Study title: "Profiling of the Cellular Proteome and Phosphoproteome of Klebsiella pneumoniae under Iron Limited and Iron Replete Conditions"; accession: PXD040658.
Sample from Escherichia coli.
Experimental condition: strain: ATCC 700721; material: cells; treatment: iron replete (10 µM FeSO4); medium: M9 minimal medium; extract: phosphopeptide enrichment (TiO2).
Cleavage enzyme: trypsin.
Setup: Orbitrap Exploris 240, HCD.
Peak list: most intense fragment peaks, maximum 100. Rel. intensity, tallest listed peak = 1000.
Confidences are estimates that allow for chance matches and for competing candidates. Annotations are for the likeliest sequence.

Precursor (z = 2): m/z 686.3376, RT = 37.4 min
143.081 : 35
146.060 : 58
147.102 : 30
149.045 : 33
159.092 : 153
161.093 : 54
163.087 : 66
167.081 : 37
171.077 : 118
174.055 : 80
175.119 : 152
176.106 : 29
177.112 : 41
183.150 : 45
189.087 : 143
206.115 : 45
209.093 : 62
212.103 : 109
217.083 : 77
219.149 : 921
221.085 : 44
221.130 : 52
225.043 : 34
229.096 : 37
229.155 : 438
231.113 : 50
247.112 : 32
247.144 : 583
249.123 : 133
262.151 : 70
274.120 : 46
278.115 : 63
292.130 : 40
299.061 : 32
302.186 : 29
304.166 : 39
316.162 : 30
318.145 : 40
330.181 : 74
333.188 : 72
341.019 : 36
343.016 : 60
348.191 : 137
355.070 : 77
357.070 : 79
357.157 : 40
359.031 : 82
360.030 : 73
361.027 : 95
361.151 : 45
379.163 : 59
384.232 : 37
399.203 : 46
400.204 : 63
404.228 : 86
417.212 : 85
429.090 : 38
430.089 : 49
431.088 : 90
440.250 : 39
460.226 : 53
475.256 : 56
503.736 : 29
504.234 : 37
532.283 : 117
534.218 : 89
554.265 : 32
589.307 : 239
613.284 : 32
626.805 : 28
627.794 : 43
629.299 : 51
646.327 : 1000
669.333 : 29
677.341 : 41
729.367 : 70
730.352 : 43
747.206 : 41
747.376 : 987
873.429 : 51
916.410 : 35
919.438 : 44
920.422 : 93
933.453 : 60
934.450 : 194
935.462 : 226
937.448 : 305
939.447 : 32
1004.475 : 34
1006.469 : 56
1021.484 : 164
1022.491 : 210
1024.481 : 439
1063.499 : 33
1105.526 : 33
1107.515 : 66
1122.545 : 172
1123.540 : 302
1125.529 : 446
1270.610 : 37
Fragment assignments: 175.119 is y1 +R; 262.151 is y2 +S; 333.188 is y3 +A; 404.228 is y4 +A; 532.283 is y6 +GA; 589.307 is y7 +G; 646.327 is y8 +G; 747.376 is y9 +T; 937.448 is y10 +W(+3.99); 1024.481 is y11 +S; 1125.529 is y12 +T; 247.144 is b2 +VF; 348.191 is b3 +T; 316.162 is y3-NH3; 629.299 is y8-NH3; 729.367 is y9-H2O; 730.352 is y9-NH3; 919.438 is y10-H2O; 920.422 is y10-NH3; 460.226 is y10-H2O 2+; 1006.469 is y11-H2O; 503.736 is y11-H2O 2+; 504.234 is y11-NH3 2+; 1107.515 is y12-H2O; 554.265 is y12-H2O 2+; 627.794 is y13-H2O 2+; 330.181 is b3-H2O; 417.212 is b4-H2O; 1021.484 is b11-H2O; 219.149 is a2; 143.081 is internal-AA; 161.093 is internal-TS-CO; 171.077 is internal-TS-H2O; 189.087 is internal-TS; 221.130 is internal-FT-CO; 231.113 is internal-FT-H2O; 249.123 is internal-FT; 274.120 is internal-W(+3.99)T-H2O; 278.115 is internal-SW(+3.99); 292.130 is internal-W(+3.99)T; 361.151 is internal-TSW(+3.99)-H2O; 379.163 is internal-TSW(+3.99); 159.092 is imm. W; 1022.491 is b11-H2O M+1
Possible peptides:
#1 VFTSW(+3.99)TGGGAAASR - 90%
Modifications: oxidation to kynurenine on W5; Molecular formula: C59H90N18O20; Monoisotopic mass: 1370.6579 Da; Mass error: +2.0 ppm; Intensity explained: 67%; Bond coverage: 11 of 13; Organism: Achromobacter lyticus; Observed mass: 1370.661 Da; Order not shown by the fragments: V1-F2, G9-A10